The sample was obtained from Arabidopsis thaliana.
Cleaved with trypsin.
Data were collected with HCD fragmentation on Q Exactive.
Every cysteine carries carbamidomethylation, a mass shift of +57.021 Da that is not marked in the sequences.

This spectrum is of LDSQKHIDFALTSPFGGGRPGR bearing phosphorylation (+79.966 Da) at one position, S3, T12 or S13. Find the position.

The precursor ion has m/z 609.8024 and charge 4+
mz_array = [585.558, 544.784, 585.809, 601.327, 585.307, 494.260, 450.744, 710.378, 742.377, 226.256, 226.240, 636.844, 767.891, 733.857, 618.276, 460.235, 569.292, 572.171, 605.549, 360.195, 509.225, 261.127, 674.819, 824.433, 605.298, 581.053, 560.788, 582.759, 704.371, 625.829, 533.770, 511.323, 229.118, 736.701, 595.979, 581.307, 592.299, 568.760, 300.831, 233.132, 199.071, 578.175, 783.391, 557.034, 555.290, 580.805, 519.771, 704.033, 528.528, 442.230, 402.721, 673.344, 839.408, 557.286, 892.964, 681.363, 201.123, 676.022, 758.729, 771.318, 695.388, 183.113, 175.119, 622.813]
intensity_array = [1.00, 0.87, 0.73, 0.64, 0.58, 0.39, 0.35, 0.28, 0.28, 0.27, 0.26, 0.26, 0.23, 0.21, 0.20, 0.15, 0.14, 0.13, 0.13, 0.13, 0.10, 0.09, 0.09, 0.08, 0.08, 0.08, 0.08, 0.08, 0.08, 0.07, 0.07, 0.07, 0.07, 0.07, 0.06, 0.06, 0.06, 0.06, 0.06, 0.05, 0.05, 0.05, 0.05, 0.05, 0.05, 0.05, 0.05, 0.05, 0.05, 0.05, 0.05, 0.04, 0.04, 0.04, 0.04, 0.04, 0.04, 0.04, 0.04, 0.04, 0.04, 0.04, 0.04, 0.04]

Take y11++ at 544.784, y12++ at 601.327 and y14++ at 710.378: this evidence fits S3 and not T12. The evidence from y10++ at 494.260, y11++ at 544.784 and y12++ at 601.327 fits S3 and not S13. The peptide is LDS(+79.97)QKHIDFALTSPFGGGRPGR; the site is S3.

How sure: 99%
Fragment ions: 175.119 is y1, 450.744 is y9++, 300.831 is y9+++, 494.260 is y10++, 544.784 is y11++, 601.327 is y12++, 636.844 is y13++, 710.378 is y14++, 767.891 is y15++, 824.433 is y16++, 892.964 is y17++, 736.701 is y20+++, 229.118 is b2, 509.225 is b8++, 582.759 is b9++, 618.276 is b10++, 674.819 is b11++, 442.230 is y9-NH3++, 771.318 is b6-H2O, 402.721 is b7-H3PO4++, 460.235 is b8-H3PO4++, 533.770 is b9-H3PO4++, 569.292 is b10-H3PO4++, 625.829 is b11-H3PO4++, 201.123 is a2, 585.307 is precursor-H3PO4++++, 605.298 is precursor-H2O++++, 605.549 is precursor-NH3++++, 585.558 is precursor-H3PO4++++ M+1, 585.809 is precursor-H3PO4++++ M+2